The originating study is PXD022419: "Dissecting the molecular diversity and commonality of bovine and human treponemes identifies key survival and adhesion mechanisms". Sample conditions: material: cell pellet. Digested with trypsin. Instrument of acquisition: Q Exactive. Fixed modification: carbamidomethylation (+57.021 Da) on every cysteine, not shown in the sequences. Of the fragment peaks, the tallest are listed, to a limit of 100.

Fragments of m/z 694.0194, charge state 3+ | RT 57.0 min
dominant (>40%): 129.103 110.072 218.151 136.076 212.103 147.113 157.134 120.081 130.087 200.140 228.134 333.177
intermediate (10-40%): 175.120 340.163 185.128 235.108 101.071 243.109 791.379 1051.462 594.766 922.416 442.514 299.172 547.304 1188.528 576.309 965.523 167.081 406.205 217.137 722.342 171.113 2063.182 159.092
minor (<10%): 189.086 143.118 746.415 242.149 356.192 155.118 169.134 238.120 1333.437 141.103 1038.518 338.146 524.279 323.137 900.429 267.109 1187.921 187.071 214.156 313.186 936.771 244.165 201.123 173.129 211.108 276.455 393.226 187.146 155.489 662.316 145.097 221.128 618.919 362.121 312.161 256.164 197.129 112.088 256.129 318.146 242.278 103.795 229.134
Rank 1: LAPNQLALAHEMEDTIDAK (prob. 0.99)
Modified residues: none; Theoretical neutral mass: 2079.0307 Da; Matched intensity: 52%; Bond coverage: 11 of 18; Order not shown by the fragments: L1-A2, P3-Q5, A7-A9, E13-D14, T15-I16
Assignments: 147.11 is y1, 218.15 is y2, 333.18 is y3, 547.30 is y5, 791.38 is y7, 922.42 is y8, 1051.46 is y9, 1188.53 is y10, 594.77 is y10++, 722.34 is y13++, 185.13 is b2, 524.28 is b5, 129.10 is y1-H2O, 130.09 is y1-NH3, 200.14 is y2-H2O, 201.12 is y2-NH3, 157.13 is a2, 256.16 is internal ALA, 313.19 is internal QLA, 338.15 is internal AHE, 340.16 is internal PNQ, 356.19 is internal NQL, 393.23 is internal ALAH, 101.07 is immonium Q, 110.07 is immonium H
Further peaks fit a co-eluting peptide: KTMQLAQQLYEGIAVGSSR, 3+, precursor 694.04. Ions: 175.12 is y1, 406.21 is y4, 576.31 is y6, 746.42 is y8, 1038.52 is y10